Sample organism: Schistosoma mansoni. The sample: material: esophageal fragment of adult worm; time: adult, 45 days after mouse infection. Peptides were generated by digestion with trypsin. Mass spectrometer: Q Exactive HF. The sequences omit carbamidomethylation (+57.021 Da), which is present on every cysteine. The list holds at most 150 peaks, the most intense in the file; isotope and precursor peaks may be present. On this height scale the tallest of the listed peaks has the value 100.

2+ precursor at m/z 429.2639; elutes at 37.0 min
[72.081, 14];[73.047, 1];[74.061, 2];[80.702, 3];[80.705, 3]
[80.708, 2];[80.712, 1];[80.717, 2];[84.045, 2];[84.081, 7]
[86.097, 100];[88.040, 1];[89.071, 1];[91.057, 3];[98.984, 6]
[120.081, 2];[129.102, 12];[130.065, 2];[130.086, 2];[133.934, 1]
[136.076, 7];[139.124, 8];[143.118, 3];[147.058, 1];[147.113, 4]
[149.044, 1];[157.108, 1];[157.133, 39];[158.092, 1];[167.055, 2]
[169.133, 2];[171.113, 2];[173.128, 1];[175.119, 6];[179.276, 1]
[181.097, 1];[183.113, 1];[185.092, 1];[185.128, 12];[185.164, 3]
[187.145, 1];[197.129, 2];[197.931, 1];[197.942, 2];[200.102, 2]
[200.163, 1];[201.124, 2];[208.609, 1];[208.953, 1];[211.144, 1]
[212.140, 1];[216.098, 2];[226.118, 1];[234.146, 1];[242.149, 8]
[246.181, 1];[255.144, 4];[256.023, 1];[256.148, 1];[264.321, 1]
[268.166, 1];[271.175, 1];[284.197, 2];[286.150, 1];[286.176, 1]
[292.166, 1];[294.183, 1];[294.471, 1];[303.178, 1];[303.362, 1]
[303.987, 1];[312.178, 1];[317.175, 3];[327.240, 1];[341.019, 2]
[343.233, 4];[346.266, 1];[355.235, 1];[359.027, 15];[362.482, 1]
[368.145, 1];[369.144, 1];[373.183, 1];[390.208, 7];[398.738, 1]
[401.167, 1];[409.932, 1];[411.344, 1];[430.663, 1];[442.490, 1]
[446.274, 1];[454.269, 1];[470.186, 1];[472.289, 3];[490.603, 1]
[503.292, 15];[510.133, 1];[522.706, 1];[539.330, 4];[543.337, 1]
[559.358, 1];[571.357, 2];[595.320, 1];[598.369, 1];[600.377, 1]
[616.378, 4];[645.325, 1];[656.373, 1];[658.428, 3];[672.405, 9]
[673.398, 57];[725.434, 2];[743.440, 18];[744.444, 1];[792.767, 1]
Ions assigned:
- 175.119: y1+ +R
- 303.178: y2+ +Q
- 390.208: y3+ +S
- 503.292: y4+ +I
- 616.378: y5+ +L
- 673.398: y6+ +G
- 185.128: b2+ +AI
- 242.149: b3+ +G
- 355.235: b4+ +L
- 157.108: y1-H2O+
- 158.092: y1-NH3+
- 286.150: y2-NH3+
- 373.183: y3-NH3+
- 598.369: y5-H2O+
- 656.373: y6-NH3+
- 157.133: a2+
- 327.240: a4+
- 143.118: int IG-CO
- 171.113: int IG
- 173.128: int IS-CO
- 183.113: int IS-H2O
- 201.124: int IS
- 216.098: int SQ
- 284.197: int IGL
- 84.045: Imm-Q-NH3
- 86.097: Imm-L/I
Possible sequences:
1. AIGLISQR	firm
Mods: none
Chemical formula: C37H68N12O11
Calculated mass: 856.5131 Da
Precursor mass error: +0.2 ppm
Backbone bonds with an ion: 6 of 7
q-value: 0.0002
Observed mass: 856.513 Da
Order not fixed by the main ion series: A1-I2